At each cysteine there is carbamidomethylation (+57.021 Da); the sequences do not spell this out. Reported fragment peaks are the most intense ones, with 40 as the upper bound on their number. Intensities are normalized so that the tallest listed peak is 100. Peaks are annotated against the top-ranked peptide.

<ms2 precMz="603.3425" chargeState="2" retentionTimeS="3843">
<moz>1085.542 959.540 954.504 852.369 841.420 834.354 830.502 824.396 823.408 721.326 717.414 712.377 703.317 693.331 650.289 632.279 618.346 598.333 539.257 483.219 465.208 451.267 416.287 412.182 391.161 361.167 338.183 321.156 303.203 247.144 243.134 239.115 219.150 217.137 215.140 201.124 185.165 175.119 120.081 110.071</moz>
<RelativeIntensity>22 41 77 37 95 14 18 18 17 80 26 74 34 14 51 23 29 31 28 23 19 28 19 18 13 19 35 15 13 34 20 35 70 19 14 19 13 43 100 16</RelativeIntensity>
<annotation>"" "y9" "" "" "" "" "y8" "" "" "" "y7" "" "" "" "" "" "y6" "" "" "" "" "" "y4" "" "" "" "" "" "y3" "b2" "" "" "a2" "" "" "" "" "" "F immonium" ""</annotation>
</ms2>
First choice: FVELVSDLGVK, 99%
Calculated monoisotopic mass: 1204.6703 Da
Matched intensity: 27%
Bonds covered: 6 of 10
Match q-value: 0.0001
Protein match: Probable nicotinate-nucleotide pyrophosphorylase [carboxylating] (nadC, A0A857DFC3)
Protein's organism: Dehalobacter restrictus
Measured neutral mass: 1204.670 Da
Order not shown by the fragments: F1-V2, S6-D7, G9-K11
Probably co-isolated: HTPEGQAMLENFLYR/3 at m/z 602.63, with y1 175.119, b2 239.115, y2 338.183, y3 451.267, b4 465.208, y4 598.333, b6 650.289, y5 712.377, b7 721.326, y6 841.420, b8 852.369, y7 954.504, y8 1085.542

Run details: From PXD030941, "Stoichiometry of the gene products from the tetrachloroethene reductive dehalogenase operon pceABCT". The sample was sourced from Dehalobacter restrictus. The proteins underwent trypsin digestion. MS instrument: Orbitrap Exploris 480 | fragmentation: HCD.